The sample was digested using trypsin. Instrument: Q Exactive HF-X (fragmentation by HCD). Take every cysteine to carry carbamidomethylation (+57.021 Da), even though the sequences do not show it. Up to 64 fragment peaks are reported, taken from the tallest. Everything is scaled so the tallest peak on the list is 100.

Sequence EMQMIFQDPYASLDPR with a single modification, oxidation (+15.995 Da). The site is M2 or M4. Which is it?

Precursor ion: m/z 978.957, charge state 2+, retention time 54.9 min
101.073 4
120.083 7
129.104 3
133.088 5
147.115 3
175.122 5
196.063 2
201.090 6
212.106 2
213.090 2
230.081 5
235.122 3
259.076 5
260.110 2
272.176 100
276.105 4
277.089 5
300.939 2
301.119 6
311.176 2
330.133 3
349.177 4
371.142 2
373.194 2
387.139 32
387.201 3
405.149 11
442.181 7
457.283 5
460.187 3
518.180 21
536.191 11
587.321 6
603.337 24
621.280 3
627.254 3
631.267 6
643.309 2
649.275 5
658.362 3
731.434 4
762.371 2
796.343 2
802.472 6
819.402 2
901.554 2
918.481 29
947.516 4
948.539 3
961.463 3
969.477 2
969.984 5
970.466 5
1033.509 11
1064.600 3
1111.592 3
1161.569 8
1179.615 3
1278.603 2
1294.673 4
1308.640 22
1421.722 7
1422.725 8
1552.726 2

The modified residue is M2: EM(+15.99)QMIFQDPYASLDPR. The ion evidence from b2 at 277.089 and b3 at 405.149 matches a modified M2 and not a modification on M4.

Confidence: 0.99
Labelled peaks: Imm-Q = 101.073 | Imm-F = 120.083 | y1 = 175.122 | b2-CH4SO = 213.090 | b2-H2O = 259.076 | internal QM = 260.110 | y2 = 272.176 | internal M(+15.99)Q = 276.105 | b2 = 277.089 | internal QMI = 373.194 | b3-H2O = 387.139 | y3 = 387.201 | b3 = 405.149 | b4-H2O = 518.180 | b4 = 536.191 | y5 = 587.321 | a5 = 621.280 | b5-H2O = 631.267 | b5 = 649.275 | y6 = 658.362 | b6 = 796.343 | y8 = 918.481 | y9 = 1033.509 | y10 = 1161.569 | y11 = 1308.640 | y12 = 1421.722 | y12 isotope = 1422.725